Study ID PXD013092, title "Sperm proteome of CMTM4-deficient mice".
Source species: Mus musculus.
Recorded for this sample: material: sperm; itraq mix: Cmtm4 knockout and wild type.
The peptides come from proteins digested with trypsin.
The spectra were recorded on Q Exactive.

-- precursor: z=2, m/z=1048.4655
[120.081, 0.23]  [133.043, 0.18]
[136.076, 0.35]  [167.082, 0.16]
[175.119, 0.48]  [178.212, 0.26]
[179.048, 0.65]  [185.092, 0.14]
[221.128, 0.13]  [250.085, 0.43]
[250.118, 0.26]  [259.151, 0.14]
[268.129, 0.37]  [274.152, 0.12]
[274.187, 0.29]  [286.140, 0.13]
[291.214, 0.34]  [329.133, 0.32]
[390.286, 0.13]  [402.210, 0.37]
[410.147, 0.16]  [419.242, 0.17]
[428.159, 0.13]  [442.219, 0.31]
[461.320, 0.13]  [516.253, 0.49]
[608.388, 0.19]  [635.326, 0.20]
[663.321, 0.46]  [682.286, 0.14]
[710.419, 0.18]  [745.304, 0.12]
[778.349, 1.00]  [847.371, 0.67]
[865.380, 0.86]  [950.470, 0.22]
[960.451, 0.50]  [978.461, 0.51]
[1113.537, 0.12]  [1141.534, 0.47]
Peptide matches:
1. [iTRAQ4plex]-EGANFDSIYIC[Carbamidomethyl]PSTFAC[Carbamidomethyl] (near certain)
Elemental formula: C89[13C]3H134N21[15N]O30S2; Monoisotopic mass: 2094.9149 Da; Explained intensity: 70%; Cleavages seen: 11 of 16; Protein match: Protein deacetylase HDAC6 (Hdac6, Q9Z2V5); Taxon: Mus musculus
Interpreted peaks: {"120.08": "immonium F", "133.04": "immonium C(cam)", "136.08": "immonium Y", "167.08": "internal PS-H2O", "179.05": "y1", "185.09": "internal PS", "250.09": "y2", "268.13": "internal PST-H2O", "274.15": "b1", "286.14": "internal PST", "402.21": "b3", "516.25": "b4", "635.33": "a5", "663.32": "b5", "682.29": "y6", "778.35": "b6", "847.37": "b7-H2O", "865.38": "b7", "950.47": "a8", "960.45": "b8-H2O", "978.46": "b8", "1113.54": "a9", "1141.53": "b9"}